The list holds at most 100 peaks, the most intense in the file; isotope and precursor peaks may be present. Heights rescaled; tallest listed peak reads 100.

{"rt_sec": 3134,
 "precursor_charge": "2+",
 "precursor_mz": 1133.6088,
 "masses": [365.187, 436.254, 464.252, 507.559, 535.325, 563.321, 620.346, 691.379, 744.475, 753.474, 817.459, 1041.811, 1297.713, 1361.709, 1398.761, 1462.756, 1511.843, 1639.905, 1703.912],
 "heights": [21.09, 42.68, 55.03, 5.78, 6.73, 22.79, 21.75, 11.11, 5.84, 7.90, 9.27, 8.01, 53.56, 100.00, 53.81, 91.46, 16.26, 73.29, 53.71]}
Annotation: y7 at 817.459 | y11 at 1361.709 | y12 +T at 1462.756 | y15 +GAI at 1703.912 | b4 at 365.187 | b5 +V at 464.252 | b6 +V at 563.321 | b7 +G at 620.346 | b8 +A at 691.379 | y11-CH4SO at 1297.713 | y12-CH4SO at 1398.761 | y13-CH4SO at 1511.843 | y15-CH4SO at 1639.905 | a5 at 436.254 | a6 at 535.325
Ranking:
- [-17.0265]-QPVGVVGAITPWNFPLAM[+15.9949]ITR, 90%
Intensity explained: 96%
Measured neutral mass: 2265.203 Da

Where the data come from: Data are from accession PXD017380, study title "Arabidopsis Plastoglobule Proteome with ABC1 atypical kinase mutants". Material from Arabidopsis thaliana was analysed. Sample conditions: strain: Col-0; time: 2.5 weeks growth; medium: soil, 16 hour photoperiod. The protein sample was treated with trypsin for digestion. The instrument was Q Exactive.